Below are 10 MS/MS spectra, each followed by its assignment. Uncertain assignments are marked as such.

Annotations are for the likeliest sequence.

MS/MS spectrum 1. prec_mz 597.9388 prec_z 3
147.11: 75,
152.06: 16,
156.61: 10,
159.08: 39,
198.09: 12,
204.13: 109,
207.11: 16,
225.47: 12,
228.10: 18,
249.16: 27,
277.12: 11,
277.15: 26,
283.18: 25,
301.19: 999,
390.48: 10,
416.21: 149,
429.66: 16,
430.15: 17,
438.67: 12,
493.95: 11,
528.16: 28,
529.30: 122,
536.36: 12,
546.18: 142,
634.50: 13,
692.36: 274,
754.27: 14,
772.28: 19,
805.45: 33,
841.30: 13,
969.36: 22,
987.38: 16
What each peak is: 147.11 y1, 159.08 b2, 204.13 y2, 228.10 b3-H2O, 249.16 int LY-CO, 277.15 int LY, 283.18 y3-H2O, 301.19 y3, 416.21 y4, 528.16 b5-H2O, 529.30 y5, 546.18 b5, 692.36 y6, 754.27 b7-H2O, 772.28 b7, 805.45 y7, 841.30 b8-H2O, 969.36 b9-H2O
Top candidate: ASSFEPESQLYIDPGK with an aluminium ion in place of three protons (+23.958 Da); the site is not settled
Reliability: 90%
Taxon: Caenorhabditis elegans

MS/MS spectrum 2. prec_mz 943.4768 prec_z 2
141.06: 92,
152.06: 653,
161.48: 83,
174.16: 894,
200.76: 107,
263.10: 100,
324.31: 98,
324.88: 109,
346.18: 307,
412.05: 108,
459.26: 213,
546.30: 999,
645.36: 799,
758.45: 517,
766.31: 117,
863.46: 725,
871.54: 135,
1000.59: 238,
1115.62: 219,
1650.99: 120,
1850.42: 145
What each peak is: 346.18 y3, 459.26 y4, 546.30 y5, 645.36 y6, 758.45 y7, 871.54 y8, 1000.59 y9
Top candidate: LGDDGANQNEIIVSLGNR with an M+1 precursor
Reliability: 90%
Mods: none; Formula: C77H129N25O30; Bonds covered: 7 of 17; Taxon: Caenorhabditis elegans

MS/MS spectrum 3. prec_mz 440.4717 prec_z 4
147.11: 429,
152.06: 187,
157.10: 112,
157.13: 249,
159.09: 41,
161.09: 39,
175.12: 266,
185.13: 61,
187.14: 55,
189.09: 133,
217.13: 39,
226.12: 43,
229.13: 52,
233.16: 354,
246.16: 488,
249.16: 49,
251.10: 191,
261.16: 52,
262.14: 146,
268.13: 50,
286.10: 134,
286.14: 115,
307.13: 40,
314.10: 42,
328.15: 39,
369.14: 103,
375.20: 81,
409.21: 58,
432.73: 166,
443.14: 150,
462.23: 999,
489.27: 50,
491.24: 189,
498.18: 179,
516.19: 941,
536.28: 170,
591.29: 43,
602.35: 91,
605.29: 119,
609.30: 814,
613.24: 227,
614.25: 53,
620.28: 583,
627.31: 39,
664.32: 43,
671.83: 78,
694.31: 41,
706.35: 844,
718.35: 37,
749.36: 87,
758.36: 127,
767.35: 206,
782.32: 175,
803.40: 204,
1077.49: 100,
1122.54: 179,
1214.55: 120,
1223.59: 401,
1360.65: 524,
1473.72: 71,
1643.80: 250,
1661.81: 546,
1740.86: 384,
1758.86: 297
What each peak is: 147.11 y1, 157.10 a2, 262.14 y2, 268.13 b3-H2O, 286.14 b3, 409.21 y3, 432.73 y7 2+, 536.28 b5, 671.83 y11-H2O 2+, 1122.54 b10, 1223.59 y10, 1360.65 y11, 1473.72 y12, 1643.80 y14-H2O, 1661.81 y14, 1758.86 prec
Top candidate: PSTLHTEEAREVFDK
Reliability: 99%
Mods: none; Formula: C76H119N21O27; Bonds covered: 9 of 14; Taxon: Caenorhabditis elegans

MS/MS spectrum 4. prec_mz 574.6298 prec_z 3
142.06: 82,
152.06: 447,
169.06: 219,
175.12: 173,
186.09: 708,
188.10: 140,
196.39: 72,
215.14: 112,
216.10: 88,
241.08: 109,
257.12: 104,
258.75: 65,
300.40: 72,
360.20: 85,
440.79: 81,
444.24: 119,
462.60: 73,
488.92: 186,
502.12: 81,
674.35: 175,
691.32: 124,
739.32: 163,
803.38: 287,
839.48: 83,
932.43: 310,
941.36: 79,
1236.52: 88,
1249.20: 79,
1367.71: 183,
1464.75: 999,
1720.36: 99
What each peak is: 169.06 b2-NH3, 175.12 y1, 186.09 b2, 188.10 int TN-CO, 216.10 int TN, 257.12 b3, 488.92 y14 3+, 1367.71 y13, 1464.75 y14
Top candidate: GQAPGEAGTNHNIIVSR with an M+1 precursor
Reliability: 75%

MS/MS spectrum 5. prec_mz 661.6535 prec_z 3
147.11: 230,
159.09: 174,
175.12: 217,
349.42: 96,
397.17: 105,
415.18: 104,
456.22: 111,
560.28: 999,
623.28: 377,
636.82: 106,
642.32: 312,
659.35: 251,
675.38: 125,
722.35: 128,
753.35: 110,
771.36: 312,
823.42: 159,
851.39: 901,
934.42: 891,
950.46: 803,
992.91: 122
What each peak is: 147.11 y1, 456.22 y4, 623.28 b5, 642.32 y6, 722.35 b6, 753.35 y7-H2O, 771.36 y7, 851.39 b7, 934.42 y8, 950.46 b8
Top candidate: HQ(deam)INEVEVVYESVDGHK
Reliability: 50%
Also possible: HQIN(deam)EVEVVYESVDGHK [45%]
Taxon: Caenorhabditis elegans

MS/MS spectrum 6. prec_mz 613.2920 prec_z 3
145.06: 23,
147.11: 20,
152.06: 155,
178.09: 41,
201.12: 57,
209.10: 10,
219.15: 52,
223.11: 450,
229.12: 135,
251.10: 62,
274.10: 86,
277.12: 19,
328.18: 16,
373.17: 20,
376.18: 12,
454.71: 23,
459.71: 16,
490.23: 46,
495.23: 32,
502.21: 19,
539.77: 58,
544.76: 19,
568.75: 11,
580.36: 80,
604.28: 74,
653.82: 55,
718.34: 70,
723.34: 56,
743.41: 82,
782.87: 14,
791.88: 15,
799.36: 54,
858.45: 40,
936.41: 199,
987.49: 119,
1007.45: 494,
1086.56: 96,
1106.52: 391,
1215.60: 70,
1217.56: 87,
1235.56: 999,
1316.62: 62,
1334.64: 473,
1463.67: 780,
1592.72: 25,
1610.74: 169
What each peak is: 147.11 y1, 223.11 a2, 251.10 b2, 580.36 y5, 743.41 y6, 858.45 y7, 987.49 y8, 1086.56 y9, 1215.60 y10
Top candidate: SYSGEVEVEDYPRPT(-h2o)K
Reliability: 65%

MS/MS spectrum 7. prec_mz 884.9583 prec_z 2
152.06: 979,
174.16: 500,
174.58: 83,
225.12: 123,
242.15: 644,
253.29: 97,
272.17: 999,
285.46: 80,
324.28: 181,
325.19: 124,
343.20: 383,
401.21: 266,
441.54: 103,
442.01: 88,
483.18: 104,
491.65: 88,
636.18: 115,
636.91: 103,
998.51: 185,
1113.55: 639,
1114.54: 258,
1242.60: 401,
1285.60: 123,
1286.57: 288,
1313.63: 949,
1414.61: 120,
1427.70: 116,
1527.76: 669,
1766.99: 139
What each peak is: 225.12 b2-NH3, 242.15 b2, 272.17 y2, 325.19 b3-H2O, 343.20 b3, 401.21 y3, 1113.55 y9, 1242.60 y10, 1313.63 y11, 1527.76 y13
Top candidate: LQTLAEN(deam)NEQILEPR
Reliability: 90%
Mods: deamidation on N7; Formula: C75H125N21O28; Bonds covered: 7 of 14; Taxon: Caenorhabditis elegans

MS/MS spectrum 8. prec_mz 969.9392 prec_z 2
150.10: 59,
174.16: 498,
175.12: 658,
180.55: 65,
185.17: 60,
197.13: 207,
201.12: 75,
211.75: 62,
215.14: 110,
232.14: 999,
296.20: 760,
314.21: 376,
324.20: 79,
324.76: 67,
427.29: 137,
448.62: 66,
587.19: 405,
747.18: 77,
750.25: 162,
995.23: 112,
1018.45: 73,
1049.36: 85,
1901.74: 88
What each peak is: 175.12 y1, 197.13 b2-H2O, 201.12 int TV, 215.14 b2, 232.14 y2, 296.20 b3-H2O, 314.21 b3, 427.29 b4, 587.19 y5, 750.25 y6
Top candidate: ITVLVGGSYGAGNYGM(ox)C(triox)GR
Reliability: 35%

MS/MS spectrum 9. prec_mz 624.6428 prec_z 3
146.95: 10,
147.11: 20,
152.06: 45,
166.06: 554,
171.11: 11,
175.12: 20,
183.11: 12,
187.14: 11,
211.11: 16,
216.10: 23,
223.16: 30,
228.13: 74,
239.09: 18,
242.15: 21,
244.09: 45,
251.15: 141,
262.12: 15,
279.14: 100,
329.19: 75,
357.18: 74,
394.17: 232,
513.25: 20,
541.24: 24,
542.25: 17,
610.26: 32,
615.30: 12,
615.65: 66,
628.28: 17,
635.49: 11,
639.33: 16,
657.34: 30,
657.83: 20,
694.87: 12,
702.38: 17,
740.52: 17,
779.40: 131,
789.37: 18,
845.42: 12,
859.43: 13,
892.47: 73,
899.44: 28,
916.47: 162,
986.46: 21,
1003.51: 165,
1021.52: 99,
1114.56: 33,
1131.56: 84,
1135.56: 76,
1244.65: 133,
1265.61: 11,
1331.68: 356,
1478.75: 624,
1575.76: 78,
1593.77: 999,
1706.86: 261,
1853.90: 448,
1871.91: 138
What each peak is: 166.06 b1, 175.12 y1, 216.10 int QS, 242.15 int LQ, 251.15 a2, 262.12 b4-H2O 2+, 279.14 b2, 329.19 y3, 394.17 b3, 513.25 a4, 541.24 b4, 610.26 b5-H2O, 628.28 b5, 639.33 y7-NH3, 657.34 y13-H2O 2+, 657.83 y13-NH3 2+, 845.42 y16-NH3 2+, 899.44 y9-NH3, 916.47 y9, 1003.51 y10, 1131.56 y11, 1244.65 y12, 1331.68 y13, 1478.75 y14, 1575.76 y15-H2O, 1593.77 y15, 1706.86 y16, 1871.91 prec
Top candidate: (fo)-HIDFSLQSPYGGGRPGR
Reliability: 85%
Mods: formylation on the N-terminus; Formula: C82H122N26O25; Bonds covered: 10 of 16; Taxon: Caenorhabditis elegans

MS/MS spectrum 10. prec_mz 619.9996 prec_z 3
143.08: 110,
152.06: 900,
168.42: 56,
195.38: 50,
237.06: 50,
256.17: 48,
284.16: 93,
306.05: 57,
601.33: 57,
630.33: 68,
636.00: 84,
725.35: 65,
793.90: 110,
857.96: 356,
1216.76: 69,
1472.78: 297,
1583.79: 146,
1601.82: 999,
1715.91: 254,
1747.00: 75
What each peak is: 143.08 b2, 256.17 b3, 630.33 y11 2+, 857.96 y15 2+, 1472.78 y13, 1601.82 y14
Top candidate: AALENVLRTESERGPSK with an M+1 precursor
Reliability: 85%
Mods: none; Formula: C77H133N25O28; Bonds covered: 4 of 16; Taxon: Caenorhabditis elegans

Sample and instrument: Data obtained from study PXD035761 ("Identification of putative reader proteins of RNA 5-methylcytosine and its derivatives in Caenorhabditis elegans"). The sample is from Caenorhabditis elegans. RNA pulldown study to find proteins that read 5-methylcytosine (m5C) and its oxidised derivatives (hm5C, hm5Cm, f5C) in C. elegans. Biotinylated RNA baits carrying modified cytosines in single-strand, double-strand and loop contexts were incubated with whole-worm lysates from gravid adults, with beads-only and unmodified-C baits as controls, in biological triplicate. Digested with trypsin. Data acquired on Q Exactive. Fragment peaks have been charge-reduced to 1+ wherever their charge could be determined.